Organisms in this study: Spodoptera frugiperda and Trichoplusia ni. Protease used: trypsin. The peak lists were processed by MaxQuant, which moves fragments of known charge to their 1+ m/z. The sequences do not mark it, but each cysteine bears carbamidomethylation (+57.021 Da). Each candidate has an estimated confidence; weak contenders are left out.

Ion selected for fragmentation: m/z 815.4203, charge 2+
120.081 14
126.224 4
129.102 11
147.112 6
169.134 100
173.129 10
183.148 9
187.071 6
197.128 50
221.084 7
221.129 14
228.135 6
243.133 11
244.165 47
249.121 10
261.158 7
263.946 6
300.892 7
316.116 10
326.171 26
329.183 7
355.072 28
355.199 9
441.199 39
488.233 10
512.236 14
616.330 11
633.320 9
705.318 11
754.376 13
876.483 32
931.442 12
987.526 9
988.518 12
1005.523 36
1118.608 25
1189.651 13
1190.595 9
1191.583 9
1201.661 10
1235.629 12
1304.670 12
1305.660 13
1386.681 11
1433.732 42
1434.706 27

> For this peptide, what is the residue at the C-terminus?
Lysine, written K.

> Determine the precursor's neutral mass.
That works out to 1628.826 Da: (m/z − 1.00728) × 2.

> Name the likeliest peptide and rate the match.
PVEDALEFIKDEPK
Estimated confidence: near certain, 99%

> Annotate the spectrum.
imm. F = 120.081 | y1-18 = 129.102 | y1 = 147.112 | a2 = 169.134 | DA internal = 187.071 | b2 = 197.128 | LE internal = 243.133 | y2 = 244.165 | FI internal = 261.158 | EDA internal = 316.116 | b3 = 326.171 | y3-18 = 355.199 | b4 = 441.199 | y4 = 488.233 | b5 = 512.236 | y5 = 616.330 | y7 = 876.483 | y8-18 = 987.526 | y8 = 1005.523 | y9 = 1118.608 | y10 = 1189.651 | y11 = 1304.670 | b12 = 1386.681 | y12 = 1433.732

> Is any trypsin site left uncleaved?
1, after K10.

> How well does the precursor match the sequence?
Computed m/z 815.4222, giving -2.3 ppm error.

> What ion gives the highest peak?
The ion a2 accounts for m/z 169.134: the first 2 residues (PV), charge 1+, minus CO.